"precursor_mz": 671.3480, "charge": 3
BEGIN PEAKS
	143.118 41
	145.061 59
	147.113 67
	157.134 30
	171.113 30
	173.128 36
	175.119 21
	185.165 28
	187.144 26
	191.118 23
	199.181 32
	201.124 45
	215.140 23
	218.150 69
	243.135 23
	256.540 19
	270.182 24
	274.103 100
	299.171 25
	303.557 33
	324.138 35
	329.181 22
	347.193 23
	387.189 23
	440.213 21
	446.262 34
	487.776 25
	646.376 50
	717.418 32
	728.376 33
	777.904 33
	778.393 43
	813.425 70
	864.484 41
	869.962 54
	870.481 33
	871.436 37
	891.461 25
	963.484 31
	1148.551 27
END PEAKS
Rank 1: SGELAVQALEQFATVVEAK plus a sodium ion in place of a proton (+21.982 Da), site not determined 0.90
Species: Bos taurus; Neutral mass: 2011.022 Da
Peak annotations:
* 147.113 = y1+
* 218.150 = y2+
* 347.193 = y3+
* 446.262 = y4+
* 646.376 = y6+
* 717.418 = y7+
* 864.484 = y8+
* 728.376 = y13++
* 777.904 = y14++
* 813.425 = y15++
* 869.962 = y16++
* 145.061 = b2+
* 274.103 = b3+
* 387.189 = b4+
* 1148.551 = b11+
* 201.124 = y2-NH3+
* 329.181 = y3-H2O+
* 440.213 = b5-H2O+
* 143.118 = internal-AV-CO
* 171.113 = internal-AV
* 215.140 = internal-EL-CO
* 243.135 = internal-EL
* 299.171 = internal-AVQ

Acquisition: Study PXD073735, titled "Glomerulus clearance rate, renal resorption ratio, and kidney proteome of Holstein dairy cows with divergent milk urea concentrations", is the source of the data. Sample: Bos taurus. Conditions of this sample: strain: German Holstein; material: kidney cortex and medulla; medium: total mixed ration, 15% crude protein. Enzymatic digestion was performed using trypsin. Instrument of acquisition: Q Exactive HF.